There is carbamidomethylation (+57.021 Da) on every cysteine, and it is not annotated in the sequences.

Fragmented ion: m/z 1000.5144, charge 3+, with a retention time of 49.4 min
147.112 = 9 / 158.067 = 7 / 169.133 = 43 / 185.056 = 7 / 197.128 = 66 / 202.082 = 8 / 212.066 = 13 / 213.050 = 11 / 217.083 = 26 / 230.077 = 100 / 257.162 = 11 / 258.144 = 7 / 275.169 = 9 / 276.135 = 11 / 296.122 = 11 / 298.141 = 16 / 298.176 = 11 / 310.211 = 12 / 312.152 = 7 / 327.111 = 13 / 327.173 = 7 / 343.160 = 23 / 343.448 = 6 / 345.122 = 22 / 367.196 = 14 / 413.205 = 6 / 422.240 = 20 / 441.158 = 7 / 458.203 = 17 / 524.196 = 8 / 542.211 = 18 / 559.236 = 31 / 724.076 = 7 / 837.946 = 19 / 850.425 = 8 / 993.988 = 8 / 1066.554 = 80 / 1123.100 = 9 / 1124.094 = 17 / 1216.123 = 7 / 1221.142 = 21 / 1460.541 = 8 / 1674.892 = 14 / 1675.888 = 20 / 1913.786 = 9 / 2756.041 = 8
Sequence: DNLDTPVIPSCIPVCGRPTVSLSVFQK
Confidence: highly likely, 90%
Competing matches: -
PTMs: only the fixed ones
Theoretical neutral mass: 2998.5256 Da
Explained intensity: 82%
Bonds covered: 9 of 26
Protein: complement subcomponent C1r (c1r, A0ABM3DC40)
Location: 430-456
Organism: Salmo salar
Residues whose order the peaks leave open: D1-N2, D4-T5, P6-V7, P9-I12, P13-V24
Assignments:
| m/z | ion |
|---|---|
| 147.112 | y1 |
| 169.133 | internal PV-28 |
| 197.128 | internal PV |
| 202.082 | a2 |
| 212.066 | b2-18 |
| 213.050 | b2-17 |
| 217.083 | internal DT |
| 230.077 | b2 |
| 257.162 | y2-18 |
| 258.144 | y2-17 |
| 275.169 | y2 |
| 276.135 | internal FQ |
| 298.176 | internal TPV |
| 310.211 | internal PVI |
| 327.111 | internal PSC-18 |
| 343.160 | b3 |
| 345.122 | internal PSC |
| 413.205 | internal DTPV |
| 422.240 | y3 |
| 441.158 | b4-17 |
| 458.203 | internal IPSC |
| 542.211 | b5-17 |
| 559.236 | b5 |
| 837.946 | y15(2+) |
| 850.425 | b8-18 |
| 1066.554 | y19(2+) |
| 1123.100 | y20(2+) |
| 1221.142 | y22(2+) |
| 1674.892 | y15 |
| 1675.888 | y15 isotope |

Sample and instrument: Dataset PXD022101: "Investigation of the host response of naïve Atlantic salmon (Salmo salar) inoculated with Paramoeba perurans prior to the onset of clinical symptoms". Taxonomy: Salmo salar. Experimental condition: material: blood serum. Proteolytic enzyme: trypsin. Data were collected with HCD fragmentation on Q Exactive.